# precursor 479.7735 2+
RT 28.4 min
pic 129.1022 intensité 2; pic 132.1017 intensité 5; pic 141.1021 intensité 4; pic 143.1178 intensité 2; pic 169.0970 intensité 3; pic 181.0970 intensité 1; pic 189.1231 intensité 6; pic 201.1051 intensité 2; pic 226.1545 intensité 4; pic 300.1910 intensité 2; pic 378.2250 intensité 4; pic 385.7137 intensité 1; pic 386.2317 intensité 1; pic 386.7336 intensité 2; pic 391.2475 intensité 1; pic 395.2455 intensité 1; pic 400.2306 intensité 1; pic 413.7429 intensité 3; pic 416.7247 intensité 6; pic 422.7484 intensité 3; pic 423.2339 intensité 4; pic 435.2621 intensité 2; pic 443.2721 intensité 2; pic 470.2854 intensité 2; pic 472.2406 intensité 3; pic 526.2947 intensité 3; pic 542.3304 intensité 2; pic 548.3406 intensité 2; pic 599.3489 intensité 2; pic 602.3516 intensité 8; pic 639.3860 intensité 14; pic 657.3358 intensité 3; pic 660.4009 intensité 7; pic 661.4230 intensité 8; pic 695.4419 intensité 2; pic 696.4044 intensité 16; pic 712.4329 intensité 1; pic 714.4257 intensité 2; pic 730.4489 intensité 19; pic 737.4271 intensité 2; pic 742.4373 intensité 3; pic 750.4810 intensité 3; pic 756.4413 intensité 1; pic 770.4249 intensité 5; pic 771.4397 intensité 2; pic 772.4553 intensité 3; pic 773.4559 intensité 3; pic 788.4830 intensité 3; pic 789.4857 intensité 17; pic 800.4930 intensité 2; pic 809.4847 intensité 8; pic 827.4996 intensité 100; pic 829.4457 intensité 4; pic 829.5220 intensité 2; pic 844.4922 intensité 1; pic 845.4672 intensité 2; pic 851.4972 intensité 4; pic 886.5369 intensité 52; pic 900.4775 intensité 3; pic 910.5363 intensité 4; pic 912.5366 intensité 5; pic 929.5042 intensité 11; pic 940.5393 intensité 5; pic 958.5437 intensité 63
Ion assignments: 132.1017 y1 +L, 189.1231 y2 +G, 602.3516 y6, 730.4489 y7 +K, 827.4996 y8 +P, 657.3358 b6, 770.4249 b7 +L, 385.7137 b7++, 712.4329 y7-H2O, 809.4847 y8-H2O, 201.1051 a2, 958.5437 precursor, 526.2947 int. PKKGD, 639.3860 int. PKKGDL
Best match: MPKKGDLGL, probability 99%
Error: +0.7 ppm
Cleavages seen: 6 of 8
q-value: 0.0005
Organism: Homo sapiens
Measured neutral mass: 957.532 Da
Order taken from the database: K4-D6

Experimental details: This sample is of Homo sapiens origin. The study identifies influenza B virus peptides presented by HLA-B*07:02, -B*08:01 and -B*35:01, using C1R B-lymphoblastoid cells transfected with each allele, infected with influenza B or left uninfected, and profiling HLA class I immunopeptidomes. This deposit holds the uninfected C1R.B*07:02 and C1R.B*35:01 samples, each split into 9 peptide fraction pools. Sample details: strain: C1R.B*07:02; material: B-lymphoblastoid cells; genotype: transfected with HLA-B*07:02; treatment: uninfected; extract: HLA class I peptides immunopurified with W6/32 antibody; fraction: pool 5. No protease step here; the peptides were measured undigested. Run on Q Exactive.